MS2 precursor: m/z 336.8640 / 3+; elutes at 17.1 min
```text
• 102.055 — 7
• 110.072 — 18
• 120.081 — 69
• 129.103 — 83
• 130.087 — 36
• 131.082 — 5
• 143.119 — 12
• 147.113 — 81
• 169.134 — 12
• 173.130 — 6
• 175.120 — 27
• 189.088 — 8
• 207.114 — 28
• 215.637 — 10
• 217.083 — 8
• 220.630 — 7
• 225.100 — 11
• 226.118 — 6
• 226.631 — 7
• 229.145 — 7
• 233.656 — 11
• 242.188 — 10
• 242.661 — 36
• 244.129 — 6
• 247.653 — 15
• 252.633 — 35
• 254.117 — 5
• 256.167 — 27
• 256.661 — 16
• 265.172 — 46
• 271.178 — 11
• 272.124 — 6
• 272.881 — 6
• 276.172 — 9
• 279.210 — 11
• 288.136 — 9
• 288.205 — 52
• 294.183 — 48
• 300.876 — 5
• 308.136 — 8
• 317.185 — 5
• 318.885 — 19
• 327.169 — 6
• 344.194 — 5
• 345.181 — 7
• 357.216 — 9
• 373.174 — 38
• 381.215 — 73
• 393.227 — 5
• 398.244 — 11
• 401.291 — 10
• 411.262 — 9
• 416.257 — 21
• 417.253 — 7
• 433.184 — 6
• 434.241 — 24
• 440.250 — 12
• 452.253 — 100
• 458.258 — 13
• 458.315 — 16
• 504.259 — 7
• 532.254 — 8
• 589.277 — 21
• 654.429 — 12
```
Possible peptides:
#1 LKDTVASFK	99%
Monoisotopic mass: 1007.5651 Da
Error: +5.0 ppm
Intensity explained: 47%
Bond coverage: 7 of 8
Protein: ATP synthase subunit beta, mitochondrial (ATP2, P00830)
Protein positions: 467-475
Neutral mass: 1007.570 Da
Order not fixed by the main ion series: L1-K2
Explained peaks:
* 147.113 = y(1)
* 294.183 = y(2)
* 381.215 = y(3)
* 452.253 = y(4)
* 226.631 = y(4)++
* 242.188 = b(2)
* 357.216 = b(3)
* 458.258 = b(4)
* 129.103 = y(1)-H2O
* 130.087 = y(1)-NH3
* 276.172 = y(2)-H2O
* 434.241 = y(4)-H2O
* 440.250 = b(4)-H2O
* 220.630 = b(4)-H2O++
* 327.169 = int KDT-H2O
* 345.181 = int KDT
* 120.081 = immonium F

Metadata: The sample was obtained from Saccharomyces cerevisiae. Experimental condition: material: mitochondria; genotype: wild type; method: Orbitrap Exploris 480, DDA positive mode. Peptides were generated by digestion with trypsin. Fragmented by HCD.